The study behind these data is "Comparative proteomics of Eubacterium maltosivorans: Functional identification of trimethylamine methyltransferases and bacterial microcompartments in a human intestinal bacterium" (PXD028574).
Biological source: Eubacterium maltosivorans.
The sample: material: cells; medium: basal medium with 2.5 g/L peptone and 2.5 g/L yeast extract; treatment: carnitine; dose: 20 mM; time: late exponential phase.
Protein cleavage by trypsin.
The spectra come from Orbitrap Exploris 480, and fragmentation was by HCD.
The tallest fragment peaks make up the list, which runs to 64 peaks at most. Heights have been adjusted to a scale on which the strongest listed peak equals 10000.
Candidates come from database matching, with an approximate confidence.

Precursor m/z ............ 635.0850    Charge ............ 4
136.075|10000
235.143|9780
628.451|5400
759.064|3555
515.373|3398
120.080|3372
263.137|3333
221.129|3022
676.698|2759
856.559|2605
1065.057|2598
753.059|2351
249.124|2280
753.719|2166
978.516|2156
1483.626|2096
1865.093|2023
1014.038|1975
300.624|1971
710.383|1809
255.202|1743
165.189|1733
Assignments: Imm-F = 120.08; Imm-Y = 136.08; FT-CO internal = 221.13; a2 = 235.14; FT internal = 249.12; b2 = 263.14; y4 = 515.37; y5 = 628.45; y21+++ = 759.06; y7 = 856.56; y18++ = 978.52; y19++ = 1014.04
Sequences that fit:
- VYFTAEEAKAAAENGEEVILVRK, 0.90
Elemental formula: C113H181N29O37 | Precursor error: -2.5 ppm | Cleavages seen: 6 of 22 | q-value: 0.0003 | Order taken from the database: V1-Y2, F3-T4, E6-E16, E17-V18, L20-K23